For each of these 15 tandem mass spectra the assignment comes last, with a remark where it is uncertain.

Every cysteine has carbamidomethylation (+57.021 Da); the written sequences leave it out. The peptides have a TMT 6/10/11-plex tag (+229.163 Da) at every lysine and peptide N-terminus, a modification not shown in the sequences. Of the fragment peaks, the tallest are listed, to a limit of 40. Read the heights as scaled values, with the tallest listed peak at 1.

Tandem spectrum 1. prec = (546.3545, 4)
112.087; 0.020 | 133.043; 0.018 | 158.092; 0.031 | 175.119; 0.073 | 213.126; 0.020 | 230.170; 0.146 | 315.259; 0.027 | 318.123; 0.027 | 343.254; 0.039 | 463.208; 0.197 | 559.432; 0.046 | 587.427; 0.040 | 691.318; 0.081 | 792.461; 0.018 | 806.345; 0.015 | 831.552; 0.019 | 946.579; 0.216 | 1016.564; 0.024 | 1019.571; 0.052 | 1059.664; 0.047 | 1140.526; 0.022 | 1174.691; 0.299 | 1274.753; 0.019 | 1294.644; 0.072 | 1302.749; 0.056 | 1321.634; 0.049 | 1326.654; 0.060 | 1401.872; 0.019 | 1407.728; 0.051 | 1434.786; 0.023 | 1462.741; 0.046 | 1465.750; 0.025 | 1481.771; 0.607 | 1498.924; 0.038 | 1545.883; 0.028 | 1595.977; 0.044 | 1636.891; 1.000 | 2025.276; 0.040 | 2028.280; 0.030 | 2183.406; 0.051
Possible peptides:
#1 KPPPSKEELLK: 90%
Elemental formula: C90[13C]16H180N18[15N]4O25; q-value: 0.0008; Protein: Eukaryotic translation initiation factor 4 gamma 2 (EIF4G2, P78344); Order taken from the database: P4-K11
Marked peaks: 1401.87 [y8], 1498.92 [y9], 1595.98 [y10], 587.43 [b1], 559.43 [a1], 230.17 [tag ion]

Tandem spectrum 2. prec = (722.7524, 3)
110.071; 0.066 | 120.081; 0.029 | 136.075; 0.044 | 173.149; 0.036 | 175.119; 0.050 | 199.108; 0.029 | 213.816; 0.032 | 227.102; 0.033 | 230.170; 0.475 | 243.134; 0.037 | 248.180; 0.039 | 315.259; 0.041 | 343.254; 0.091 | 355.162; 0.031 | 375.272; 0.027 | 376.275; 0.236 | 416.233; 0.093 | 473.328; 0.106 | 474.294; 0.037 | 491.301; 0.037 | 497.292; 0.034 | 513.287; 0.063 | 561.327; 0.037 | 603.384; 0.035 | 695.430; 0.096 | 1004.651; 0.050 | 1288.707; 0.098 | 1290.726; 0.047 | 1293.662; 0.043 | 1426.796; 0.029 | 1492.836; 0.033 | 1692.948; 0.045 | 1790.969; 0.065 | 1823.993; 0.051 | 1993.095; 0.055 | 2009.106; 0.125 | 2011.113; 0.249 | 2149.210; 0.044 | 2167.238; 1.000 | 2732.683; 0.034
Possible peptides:
#1 LMSLANSSEGKVDK: 99%
Elemental formula: C85[13C]12H167N20[15N]3O29S; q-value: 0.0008; Protein: Thyroid receptor-interacting protein 11 (TRIP11, Q15643); Order taken from the database: A5-E9, G10-V12
Marked peaks: 376.28 [y1], 491.30 [y2], 1004.65 [y5], 1492.84 [y10], 1692.95 [y12], 1823.99 [y13], 343.25 [b1], 474.29 [b2], 561.33 [b3], 1790.97 [b13], 1290.73 [y8-17], 315.26 [a1], 230.17 [tag ion]

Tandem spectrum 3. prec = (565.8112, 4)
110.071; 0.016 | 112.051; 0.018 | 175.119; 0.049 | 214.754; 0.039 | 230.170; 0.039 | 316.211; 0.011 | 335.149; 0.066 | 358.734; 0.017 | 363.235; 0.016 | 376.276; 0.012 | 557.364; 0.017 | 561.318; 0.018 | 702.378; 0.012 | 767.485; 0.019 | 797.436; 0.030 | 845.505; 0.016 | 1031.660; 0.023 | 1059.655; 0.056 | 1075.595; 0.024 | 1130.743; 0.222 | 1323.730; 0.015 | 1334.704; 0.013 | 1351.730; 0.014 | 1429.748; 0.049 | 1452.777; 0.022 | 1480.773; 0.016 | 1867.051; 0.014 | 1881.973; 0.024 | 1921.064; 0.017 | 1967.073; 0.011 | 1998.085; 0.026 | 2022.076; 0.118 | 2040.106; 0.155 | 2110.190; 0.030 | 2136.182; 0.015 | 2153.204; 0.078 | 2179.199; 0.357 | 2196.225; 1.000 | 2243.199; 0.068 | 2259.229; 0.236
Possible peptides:
#1 RQPRPQETEEM[Oxidation]KTR: 90%
Elemental formula: C88[13C]8H164N28[15N]2O30S; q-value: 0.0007; Protein: Torsin-1A-interacting protein 1 (TOR1AIP1, Q5JTV8); Order taken from the database: R1-R4, P5-E7, T8-E9, M11-T13
Marked peaks: 175.12 [y1], 767.49 [b4], 561.32 [b7(2+)], 1351.73 [b9], 1480.77 [b10], 845.51 [y5-64], 1075.60 [y7-64], 1429.75 [y10-64], 1334.70 [b9-17], 1921.06 [b12-64], 1967.07 [b12-18], 1323.73 [a9], 1452.78 [a10], 230.17 [tag ion]

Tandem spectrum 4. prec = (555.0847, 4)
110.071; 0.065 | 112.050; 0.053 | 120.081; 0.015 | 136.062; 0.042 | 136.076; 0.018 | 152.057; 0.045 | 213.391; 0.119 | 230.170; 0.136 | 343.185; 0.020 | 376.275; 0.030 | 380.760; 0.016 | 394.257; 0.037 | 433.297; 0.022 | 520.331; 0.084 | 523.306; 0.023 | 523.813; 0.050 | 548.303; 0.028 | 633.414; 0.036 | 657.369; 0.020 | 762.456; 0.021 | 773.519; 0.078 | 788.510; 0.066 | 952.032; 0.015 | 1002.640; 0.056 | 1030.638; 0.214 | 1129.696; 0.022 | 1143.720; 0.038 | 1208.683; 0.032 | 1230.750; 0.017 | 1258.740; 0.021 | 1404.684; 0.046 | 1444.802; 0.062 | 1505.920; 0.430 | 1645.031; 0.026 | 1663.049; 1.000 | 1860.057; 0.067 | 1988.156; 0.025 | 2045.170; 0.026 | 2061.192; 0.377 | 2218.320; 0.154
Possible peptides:
#1 LTQAKEEADQIRK: 90%
Elemental formula: C88[13C]12H172N23[15N]3O29; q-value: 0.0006; Protein: Coiled-coil domain-containing protein 186 (CCDC186, Q7Z3E2); Order taken from the database: L1-E6, A8-D9, Q10-R12
Marked peaks: 376.28 [y1], 773.52 [y4], 1129.70 [b6], 1258.74 [b7], 1444.80 [b9], 1230.75 [a7], 230.17 [tag ion]

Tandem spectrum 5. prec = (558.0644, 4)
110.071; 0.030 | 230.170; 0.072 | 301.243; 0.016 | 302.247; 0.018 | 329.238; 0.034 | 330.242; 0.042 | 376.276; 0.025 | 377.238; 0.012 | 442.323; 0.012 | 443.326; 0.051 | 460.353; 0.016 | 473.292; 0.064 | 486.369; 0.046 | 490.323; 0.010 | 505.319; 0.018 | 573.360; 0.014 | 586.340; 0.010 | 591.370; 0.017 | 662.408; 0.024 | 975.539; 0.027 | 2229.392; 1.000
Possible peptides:
#1 FLTAVNLEHPEMLEK: 90%
Elemental formula: C96[13C]8H167N21[15N]2O28S; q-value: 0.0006; Protein: Glutathione S-transferase kappa 1 (GSTK1, Q9Y2Q3); Order taken from the database: V5-H9, P10-L13
Marked peaks: 376.28 [y1], 505.32 [y2], 975.54 [y6], 377.24 [b1], 490.32 [b2], 591.37 [b3], 662.41 [b4], 573.36 [b3-18], 110.07 [imm H], 230.17 [tag ion]

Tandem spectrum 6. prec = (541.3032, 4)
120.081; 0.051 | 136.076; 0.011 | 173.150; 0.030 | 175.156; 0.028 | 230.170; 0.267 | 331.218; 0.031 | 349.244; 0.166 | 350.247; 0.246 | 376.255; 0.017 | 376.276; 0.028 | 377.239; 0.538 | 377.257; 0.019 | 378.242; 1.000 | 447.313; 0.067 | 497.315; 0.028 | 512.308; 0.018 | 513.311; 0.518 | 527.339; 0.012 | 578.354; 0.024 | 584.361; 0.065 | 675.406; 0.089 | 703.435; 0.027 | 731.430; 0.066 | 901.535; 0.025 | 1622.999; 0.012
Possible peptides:
#1 TPVGFIGLGNMGNPMAK: 90%
Elemental formula: C91[13C]8H162N22[15N]2O25S2; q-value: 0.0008; Protein: 3-hydroxyisobutyrate dehydrogenase, mitochondrial (HIBADH, P31937); Order taken from the database: P2-V3, I6-G7, L8-N13
Marked peaks: 376.28 [y1], 447.31 [y2], 578.35 [y3], 675.41 [y4], 331.22 [b1], 527.34 [b3], 584.36 [b4], 731.43 [b5], 901.54 [b7], 703.44 [a5], 120.08 [imm F], 230.17 [tag ion]

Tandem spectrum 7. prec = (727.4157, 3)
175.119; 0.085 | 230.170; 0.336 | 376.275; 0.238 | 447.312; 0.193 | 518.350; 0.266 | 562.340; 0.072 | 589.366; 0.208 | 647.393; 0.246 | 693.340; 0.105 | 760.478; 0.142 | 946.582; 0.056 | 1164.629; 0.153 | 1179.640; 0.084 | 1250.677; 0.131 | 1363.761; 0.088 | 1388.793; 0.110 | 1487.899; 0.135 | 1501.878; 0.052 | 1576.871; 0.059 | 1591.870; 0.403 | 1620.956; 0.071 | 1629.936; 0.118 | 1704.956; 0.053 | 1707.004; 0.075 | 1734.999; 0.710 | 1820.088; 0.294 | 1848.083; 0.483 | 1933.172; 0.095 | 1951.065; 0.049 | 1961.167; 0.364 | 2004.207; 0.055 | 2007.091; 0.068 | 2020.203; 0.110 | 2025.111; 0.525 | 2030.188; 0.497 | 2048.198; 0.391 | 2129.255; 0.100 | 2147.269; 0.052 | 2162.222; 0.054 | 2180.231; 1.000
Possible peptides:
#1 GFGSDKEAILDIITSR: 90%
Elemental formula: C91[13C]8H164N22[15N]2O30; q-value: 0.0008; Protein: Annexin A6 (ANXA6, P08133); Order taken from the database: G1-D5, K6-E7, L10-D11, I13-S15
Marked peaks: 175.12 [y1], 589.37 [y5], 1487.90 [y11], 693.34 [b5], 1179.64 [b7], 1250.68 [b8], 1363.76 [b9], 1591.87 [b11], 1704.96 [b12], 2180.23 [parent], 230.17 [tag ion]

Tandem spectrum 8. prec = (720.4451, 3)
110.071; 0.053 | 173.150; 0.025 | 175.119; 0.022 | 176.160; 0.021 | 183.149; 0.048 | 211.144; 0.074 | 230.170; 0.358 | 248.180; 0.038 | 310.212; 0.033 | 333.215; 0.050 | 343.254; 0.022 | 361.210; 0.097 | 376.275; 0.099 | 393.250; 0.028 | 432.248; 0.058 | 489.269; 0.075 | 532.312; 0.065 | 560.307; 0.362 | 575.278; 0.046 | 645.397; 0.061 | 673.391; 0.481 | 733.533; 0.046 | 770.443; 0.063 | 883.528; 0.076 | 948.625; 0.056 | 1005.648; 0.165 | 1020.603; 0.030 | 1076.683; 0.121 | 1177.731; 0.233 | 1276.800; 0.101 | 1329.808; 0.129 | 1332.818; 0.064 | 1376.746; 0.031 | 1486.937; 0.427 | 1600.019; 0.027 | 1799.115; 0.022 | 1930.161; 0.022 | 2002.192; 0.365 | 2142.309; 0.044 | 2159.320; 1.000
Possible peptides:
#1 MAGAIPLVTAGSQKK: 99%
Elemental formula: C88[13C]12H174N21[15N]3O25S; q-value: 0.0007; Protein: Quinone oxidoreductase PIG3 (TP53I3, Q53FA7); Order taken from the database: S12-Q13
Marked peaks: 376.28 [y1], 733.53 [y2], 948.63 [y4], 1005.65 [y5], 1076.68 [y6], 1177.73 [y7], 1276.80 [y8], 1486.94 [y10], 1600.02 [y11], 1799.12 [y14], 361.21 [b1], 432.25 [b2], 489.27 [b3], 560.31 [b4], 673.39 [b5], 770.44 [b6], 883.53 [b7], 333.22 [a1], 532.31 [a4], 645.40 [a5], 2159.32 [parent], 183.15 [int(IP-28)], 211.14 [int(IP)], 310.21 [int(PLV)], 230.17 [tag ion]

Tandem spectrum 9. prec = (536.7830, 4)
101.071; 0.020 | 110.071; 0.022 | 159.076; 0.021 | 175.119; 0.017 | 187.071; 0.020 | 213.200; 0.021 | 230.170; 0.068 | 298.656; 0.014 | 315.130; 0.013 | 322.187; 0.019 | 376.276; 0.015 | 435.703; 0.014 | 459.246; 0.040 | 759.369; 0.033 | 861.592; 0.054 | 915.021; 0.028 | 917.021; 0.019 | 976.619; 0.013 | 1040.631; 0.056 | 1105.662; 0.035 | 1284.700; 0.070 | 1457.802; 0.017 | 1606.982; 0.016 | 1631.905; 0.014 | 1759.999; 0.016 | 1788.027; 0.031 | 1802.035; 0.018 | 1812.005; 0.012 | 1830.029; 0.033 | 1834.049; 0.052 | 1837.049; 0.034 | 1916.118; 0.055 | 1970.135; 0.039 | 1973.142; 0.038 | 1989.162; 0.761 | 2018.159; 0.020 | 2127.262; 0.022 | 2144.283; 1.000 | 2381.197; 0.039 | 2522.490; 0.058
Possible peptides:
#1 ICAQAHCGAGDELKR: 60%
Marked peaks: 175.12 [y1], 101.07 [imm Q], 110.07 [imm H], 230.17 [tag ion]

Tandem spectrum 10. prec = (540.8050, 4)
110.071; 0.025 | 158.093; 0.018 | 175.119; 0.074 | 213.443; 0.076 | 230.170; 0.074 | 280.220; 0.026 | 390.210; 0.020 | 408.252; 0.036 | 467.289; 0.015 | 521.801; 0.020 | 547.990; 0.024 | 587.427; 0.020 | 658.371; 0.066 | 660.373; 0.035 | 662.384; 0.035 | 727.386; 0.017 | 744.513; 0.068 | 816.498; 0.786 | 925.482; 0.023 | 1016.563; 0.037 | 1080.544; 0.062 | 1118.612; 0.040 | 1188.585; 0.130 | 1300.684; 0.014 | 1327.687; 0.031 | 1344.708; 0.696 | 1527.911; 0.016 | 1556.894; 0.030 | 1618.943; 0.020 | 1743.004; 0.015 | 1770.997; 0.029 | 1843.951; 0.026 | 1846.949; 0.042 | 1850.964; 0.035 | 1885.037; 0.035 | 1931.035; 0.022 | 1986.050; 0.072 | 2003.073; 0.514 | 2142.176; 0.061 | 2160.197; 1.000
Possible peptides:
#1 KNDPEKQNENTR: 99%
Elemental formula: C82[13C]12H157N24[15N]3O30; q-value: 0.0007; Protein: Protein SCAF11 (SCAF11, Q99590); Order taken from the database: N2-D3, P4-E5
Marked peaks: 175.12 [y1], 390.21 [y3], 1118.61 [y7], 1344.71 [y9], 587.43 [b1], 816.50 [b3], 521.80 [b5(2+)], 467.29 [b6(3+)], 1527.91 [b7], 547.99 [b8(3+)], 1771.00 [b9], 1885.04 [b10], 158.09 [y1-17], 1327.69 [y9-17], 1743.00 [a9], 2160.20 [parent], 230.17 [tag ion]

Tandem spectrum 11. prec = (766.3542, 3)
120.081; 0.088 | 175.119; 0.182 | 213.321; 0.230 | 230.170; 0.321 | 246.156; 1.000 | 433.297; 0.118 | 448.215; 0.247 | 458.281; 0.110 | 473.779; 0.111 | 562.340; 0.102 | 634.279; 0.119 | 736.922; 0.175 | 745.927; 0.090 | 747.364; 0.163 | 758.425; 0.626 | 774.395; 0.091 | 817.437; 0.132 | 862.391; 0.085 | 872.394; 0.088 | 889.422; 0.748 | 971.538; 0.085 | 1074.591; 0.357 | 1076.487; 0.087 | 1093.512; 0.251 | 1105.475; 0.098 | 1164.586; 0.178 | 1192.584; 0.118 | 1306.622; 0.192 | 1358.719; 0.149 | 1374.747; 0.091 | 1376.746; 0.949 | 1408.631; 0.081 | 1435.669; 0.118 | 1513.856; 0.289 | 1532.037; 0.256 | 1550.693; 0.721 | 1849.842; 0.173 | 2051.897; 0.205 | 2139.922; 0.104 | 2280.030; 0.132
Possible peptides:
#1 GDRSEDFGVNEDLADSDAR: 99%
Elemental formula: C90[13C]4H146N27[15N]O39; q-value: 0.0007; Protein: Annexin A1 (ANXA1, P04083); Order taken from the database: G1-E5, F7-G8, A14-D15, S16-D17
Marked peaks: 175.12 [y1], 246.16 [y2], 448.22 [y4], 634.28 [y6], 747.36 [y7], 862.39 [y8], 1105.48 [y10], 1408.63 [y13], 774.40 [b5], 889.42 [b6], 1093.51 [b8], 1192.58 [b9], 1306.62 [b10], 1435.67 [b11], 1550.69 [b12], 1849.84 [b15], 2051.90 [b17], 872.39 [b6-17], 1076.49 [b8-17], 1164.59 [a9], 120.08 [imm F], 230.17 [tag ion]

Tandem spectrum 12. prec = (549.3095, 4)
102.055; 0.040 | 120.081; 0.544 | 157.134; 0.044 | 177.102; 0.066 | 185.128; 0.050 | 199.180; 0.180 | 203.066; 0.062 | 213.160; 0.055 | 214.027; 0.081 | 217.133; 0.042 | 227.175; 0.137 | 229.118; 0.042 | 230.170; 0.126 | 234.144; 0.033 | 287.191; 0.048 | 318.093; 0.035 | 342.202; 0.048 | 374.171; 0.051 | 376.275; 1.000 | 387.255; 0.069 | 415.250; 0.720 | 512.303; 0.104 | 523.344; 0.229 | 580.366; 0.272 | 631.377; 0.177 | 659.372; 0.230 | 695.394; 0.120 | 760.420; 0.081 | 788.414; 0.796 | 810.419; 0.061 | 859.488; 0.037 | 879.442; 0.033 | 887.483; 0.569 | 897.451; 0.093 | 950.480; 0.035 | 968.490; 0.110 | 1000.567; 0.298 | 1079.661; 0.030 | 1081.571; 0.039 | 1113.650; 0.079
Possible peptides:
#1 GQPFEVLIIASDDGFK: 99%
Elemental formula: C96[13C]8H162N20[15N]2O29; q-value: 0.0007; Protein: Galectin-7 (LGALS7, P47929); Order taken from the database: none
Marked peaks: 376.28 [y1], 523.34 [y2], 580.37 [y3], 695.39 [y4], 810.42 [y5], 897.45 [y6], 968.49 [y7], 1081.57 [y8], 287.19 [b1], 415.25 [b2], 512.30 [b3], 659.37 [b4], 788.41 [b5], 887.48 [b6], 1000.57 [b7], 1113.65 [b8], 879.44 [y6-18], 950.48 [y7-18], 387.26 [a2], 631.38 [a4], 760.42 [a5], 859.49 [a6], 157.13 [int(IA-28)], 185.13 [int(IA)], 199.18 [int(LI-28)], 203.07 [int(SD)], 213.16 [int(VL)], 227.18 [int(LI)], 229.12 [int(EV)], 318.09 [int(SDD)], 342.20 [int(EVL)], 374.17 [int(PFE)], 102.06 [imm E], 120.08 [imm F], 230.17 [tag ion]

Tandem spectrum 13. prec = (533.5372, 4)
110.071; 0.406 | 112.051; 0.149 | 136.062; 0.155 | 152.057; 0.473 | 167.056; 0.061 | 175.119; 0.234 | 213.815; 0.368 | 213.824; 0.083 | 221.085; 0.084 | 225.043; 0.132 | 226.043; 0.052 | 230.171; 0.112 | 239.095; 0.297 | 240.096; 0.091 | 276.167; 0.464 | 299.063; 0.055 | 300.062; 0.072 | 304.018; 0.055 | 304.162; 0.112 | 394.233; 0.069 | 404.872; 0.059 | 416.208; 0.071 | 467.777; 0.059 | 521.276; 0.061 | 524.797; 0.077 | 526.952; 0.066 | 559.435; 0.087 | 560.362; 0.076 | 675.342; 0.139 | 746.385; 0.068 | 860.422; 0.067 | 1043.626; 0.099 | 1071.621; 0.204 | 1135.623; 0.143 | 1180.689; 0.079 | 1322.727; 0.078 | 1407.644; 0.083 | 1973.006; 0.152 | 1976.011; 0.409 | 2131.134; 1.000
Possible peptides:
#1 KHSVSTSDRNQEER: 90%
Elemental formula: C81[13C]8H149N27[15N]2O31; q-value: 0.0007; Protein: ATP-dependent DNA helicase DDX31 (DDX31, Q9H8H2); Order taken from the database: K1-H2, S3-D8, R9-E12
Marked peaks: 175.12 [y1], 304.16 [y2], 416.21 [y6(2+)], 1407.64 [y12], 559.44 [a1], 2131.13 [parent], 110.07 [imm H], 230.17 [tag ion]

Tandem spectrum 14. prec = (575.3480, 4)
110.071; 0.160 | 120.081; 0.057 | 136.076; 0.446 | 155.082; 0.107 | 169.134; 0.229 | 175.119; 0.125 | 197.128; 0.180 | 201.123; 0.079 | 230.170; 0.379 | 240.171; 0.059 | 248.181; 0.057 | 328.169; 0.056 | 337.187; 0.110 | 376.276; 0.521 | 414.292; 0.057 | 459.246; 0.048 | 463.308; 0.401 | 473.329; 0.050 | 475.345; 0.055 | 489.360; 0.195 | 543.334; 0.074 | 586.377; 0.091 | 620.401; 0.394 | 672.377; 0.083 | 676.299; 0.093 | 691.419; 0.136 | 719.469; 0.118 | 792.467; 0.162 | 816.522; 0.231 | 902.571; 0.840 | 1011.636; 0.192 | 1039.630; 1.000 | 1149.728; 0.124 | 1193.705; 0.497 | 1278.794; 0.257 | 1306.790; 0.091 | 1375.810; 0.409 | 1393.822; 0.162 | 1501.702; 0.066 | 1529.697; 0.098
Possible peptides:
#1 IKSDHPGISITDLSK: 99%
Elemental formula: C94[13C]12H179N22[15N]3O30; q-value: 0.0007; Protein: FACT complex subunit SSRP1 (SSRP1, Q08945); Order taken from the database: I1-D4, P6-G7, D12-L13
Marked peaks: 376.28 [y1], 463.31 [y2], 691.42 [y4], 792.47 [y5], 902.57 [b4], 1039.63 [b5], 1193.71 [b7], 1306.79 [b8], 1393.82 [b9], 1375.81 [b9-18], 1011.64 [a5], 1278.79 [a8], 155.08 [int(PG)], 201.12 [int(IS)], 110.07 [imm H], 230.17 [tag ion]

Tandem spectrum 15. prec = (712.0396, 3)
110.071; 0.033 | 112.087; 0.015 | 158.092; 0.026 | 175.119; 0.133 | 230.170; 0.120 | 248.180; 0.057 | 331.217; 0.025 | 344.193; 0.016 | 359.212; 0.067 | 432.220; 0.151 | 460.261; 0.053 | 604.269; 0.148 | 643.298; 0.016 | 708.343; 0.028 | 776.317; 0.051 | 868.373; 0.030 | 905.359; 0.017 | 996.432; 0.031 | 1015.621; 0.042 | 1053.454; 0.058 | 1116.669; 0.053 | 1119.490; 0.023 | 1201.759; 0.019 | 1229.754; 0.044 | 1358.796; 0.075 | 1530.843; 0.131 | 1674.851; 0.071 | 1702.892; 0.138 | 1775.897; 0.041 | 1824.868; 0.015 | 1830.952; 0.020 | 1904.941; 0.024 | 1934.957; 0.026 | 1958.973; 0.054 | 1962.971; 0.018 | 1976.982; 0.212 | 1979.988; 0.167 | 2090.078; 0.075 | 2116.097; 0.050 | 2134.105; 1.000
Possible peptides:
#1 ETPTKTLEGDGDQER: 99%
Elemental formula: C83[13C]8H150N22[15N]2O34; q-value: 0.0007; Protein: Protein AHNAK2 (AHNAK2, Q8IVF2); Order taken from the database: P3-K5, G9-D10, G11-D12
Marked peaks: 175.12 [y1], 432.22 [y3], 604.27 [y5], 776.32 [y7], 905.36 [y8], 1119.49 [y10], 1674.85 [y13], 1775.90 [y14], 359.21 [b1], 460.26 [b2], 1015.62 [b5], 1116.67 [b6], 1229.75 [b7], 1358.80 [b8], 1530.84 [b10], 1702.89 [b12], 1830.95 [b13], 158.09 [y1-17], 331.22 [a1], 1201.76 [a7], 2134.11 [parent], 112.09 [imm R-17], 230.17 [tag ion]

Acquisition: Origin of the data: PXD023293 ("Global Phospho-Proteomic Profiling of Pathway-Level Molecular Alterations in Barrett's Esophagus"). The biological material was derived from Homo sapiens. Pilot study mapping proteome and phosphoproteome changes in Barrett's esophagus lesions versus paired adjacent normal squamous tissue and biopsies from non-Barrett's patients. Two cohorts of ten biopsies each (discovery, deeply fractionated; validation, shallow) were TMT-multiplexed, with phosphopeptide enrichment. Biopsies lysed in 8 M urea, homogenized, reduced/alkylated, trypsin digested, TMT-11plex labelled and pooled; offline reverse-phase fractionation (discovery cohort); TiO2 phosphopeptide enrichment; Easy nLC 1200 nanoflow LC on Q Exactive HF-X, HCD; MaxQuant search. The protease used was trypsin. Measured on Q Exactive HF-X. Fragment peaks have been charge-reduced to 1+ wherever their charge could be determined.